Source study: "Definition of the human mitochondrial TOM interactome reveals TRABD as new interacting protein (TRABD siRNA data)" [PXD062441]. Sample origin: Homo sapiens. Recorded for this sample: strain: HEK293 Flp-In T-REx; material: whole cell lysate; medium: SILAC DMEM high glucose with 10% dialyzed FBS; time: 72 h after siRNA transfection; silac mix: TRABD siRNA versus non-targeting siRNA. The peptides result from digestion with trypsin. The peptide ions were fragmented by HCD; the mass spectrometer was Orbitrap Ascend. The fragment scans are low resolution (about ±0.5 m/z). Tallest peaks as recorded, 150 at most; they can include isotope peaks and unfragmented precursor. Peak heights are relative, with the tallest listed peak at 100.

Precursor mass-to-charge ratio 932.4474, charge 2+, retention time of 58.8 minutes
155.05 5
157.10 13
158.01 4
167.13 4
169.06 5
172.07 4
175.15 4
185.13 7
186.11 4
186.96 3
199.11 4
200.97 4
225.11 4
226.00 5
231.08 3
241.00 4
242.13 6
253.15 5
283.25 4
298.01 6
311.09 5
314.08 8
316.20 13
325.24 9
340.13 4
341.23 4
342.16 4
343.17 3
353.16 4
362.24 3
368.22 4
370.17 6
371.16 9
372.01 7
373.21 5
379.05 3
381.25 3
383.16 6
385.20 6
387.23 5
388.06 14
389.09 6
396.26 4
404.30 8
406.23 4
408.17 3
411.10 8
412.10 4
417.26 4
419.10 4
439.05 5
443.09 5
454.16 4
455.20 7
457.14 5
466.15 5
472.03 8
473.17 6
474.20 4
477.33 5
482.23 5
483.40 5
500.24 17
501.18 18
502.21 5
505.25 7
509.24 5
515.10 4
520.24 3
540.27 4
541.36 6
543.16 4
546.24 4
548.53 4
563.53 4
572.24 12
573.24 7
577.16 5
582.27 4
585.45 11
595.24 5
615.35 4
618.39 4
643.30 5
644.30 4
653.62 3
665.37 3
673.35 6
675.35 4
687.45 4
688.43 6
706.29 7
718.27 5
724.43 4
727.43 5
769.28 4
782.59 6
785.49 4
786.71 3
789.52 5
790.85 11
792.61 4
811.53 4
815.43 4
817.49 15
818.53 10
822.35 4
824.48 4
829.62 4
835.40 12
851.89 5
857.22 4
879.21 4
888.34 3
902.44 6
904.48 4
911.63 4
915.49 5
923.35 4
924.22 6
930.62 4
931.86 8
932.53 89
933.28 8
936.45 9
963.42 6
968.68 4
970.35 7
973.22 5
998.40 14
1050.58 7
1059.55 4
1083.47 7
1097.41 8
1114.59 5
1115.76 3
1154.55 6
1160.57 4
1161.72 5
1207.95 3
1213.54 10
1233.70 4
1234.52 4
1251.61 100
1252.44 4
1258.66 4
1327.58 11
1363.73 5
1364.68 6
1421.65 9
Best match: AIEEGIPAFTC[Carbamidomethyl]EEYVK[Label:13C(6)15N(2)]
Reliability: very high, 99%
Modifications: carbamidomethylation on C11 and a heavy SILAC label on K16; Elemental formula: C77[13C]6H126N16[15N]2O28S; Precursor error: -2.6 ppm; Share of listed intensity explained: 23%; Cleavages seen: 13 of 15; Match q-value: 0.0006; Taxon: Homo sapiens; Precursor neutral mass: 1862.880 Da
Fragment ions: 155.05 = y1 | 157.10 = a2 | 167.13 = b2-H2O | 185.13 = b2 | 314.08 = b3 | 417.26 = y3 | 482.23 = b5-H2O | 500.24 = b5 | 546.24 = y4 | 585.45 = a6 | 675.35 = y5 | 835.40 = y6 | 936.45 = y7 | 1083.47 = y8 | 1154.55 = y9 | 1251.61 = y10 | 1252.44 = y10 13C | 1364.68 = y11 | 1421.65 = y12